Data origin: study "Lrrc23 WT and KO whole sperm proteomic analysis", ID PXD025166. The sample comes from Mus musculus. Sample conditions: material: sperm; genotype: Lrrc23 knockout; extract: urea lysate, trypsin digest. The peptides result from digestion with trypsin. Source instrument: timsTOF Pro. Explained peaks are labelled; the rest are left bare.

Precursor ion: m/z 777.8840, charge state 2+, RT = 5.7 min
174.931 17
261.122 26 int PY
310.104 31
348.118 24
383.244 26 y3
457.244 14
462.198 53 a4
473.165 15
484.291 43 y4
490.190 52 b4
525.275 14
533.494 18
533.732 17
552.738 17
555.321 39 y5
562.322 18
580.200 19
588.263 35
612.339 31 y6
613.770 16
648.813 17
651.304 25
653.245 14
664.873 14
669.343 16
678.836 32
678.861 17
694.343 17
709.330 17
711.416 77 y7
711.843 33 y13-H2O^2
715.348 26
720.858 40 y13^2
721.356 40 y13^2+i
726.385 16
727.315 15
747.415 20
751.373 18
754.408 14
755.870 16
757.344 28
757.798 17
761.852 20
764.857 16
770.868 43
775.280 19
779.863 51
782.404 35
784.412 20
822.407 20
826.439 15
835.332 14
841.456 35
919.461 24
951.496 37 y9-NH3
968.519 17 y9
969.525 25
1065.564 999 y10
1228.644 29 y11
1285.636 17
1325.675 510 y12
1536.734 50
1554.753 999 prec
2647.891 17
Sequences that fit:
1. (+57.02)-GDPYPQEVGATVHK (confidence 85%)
Formula: C68H103N19O23
Share of listed intensity explained: 75%
Cleavages seen: 10 of 13
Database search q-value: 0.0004
From protein: Ferrochelatase, mitochondrial (Fech, P22315)
Protein positions: 272-285
Protein's organism: Mus musculus
Precursor neutral mass: 1553.753 Da